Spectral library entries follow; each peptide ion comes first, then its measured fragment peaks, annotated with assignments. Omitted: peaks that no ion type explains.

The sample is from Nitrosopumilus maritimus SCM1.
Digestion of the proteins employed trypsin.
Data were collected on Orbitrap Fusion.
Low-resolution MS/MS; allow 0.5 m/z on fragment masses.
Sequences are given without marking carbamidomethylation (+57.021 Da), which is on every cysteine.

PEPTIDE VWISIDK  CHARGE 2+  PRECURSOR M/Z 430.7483
129.2	19	y1-H2O
147.2	22	y1
159.2	17	imm(W)
258.2	45	a2
262.2	51	y2
268.2	10	b2-H2O
286.2	34	b2
288.3	22	y5++
375.3	24	y3
462.3	57	y4
463.3	11	y4 isotope
575.4	100	y5
576.4	26	y5 isotope
761.4	40	y6
762.5	17	y6 isotope
ID confidence: very high, 99%

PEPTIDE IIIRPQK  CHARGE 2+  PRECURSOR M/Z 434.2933
129.1	31	y1-H2O
147.2	22	y1
199.3	57	a2
227.2	15	b2
372.3	10	y3
377.8	10	y6++
496.3	6	b4
528.4	10	y4
624.4	10	y5-NH3
641.5	100	y5
642.5	34	y5 isotope
721.5	6	b6
754.5	42	y6
755.5	19	y6 isotope
ID confidence: very high, 99%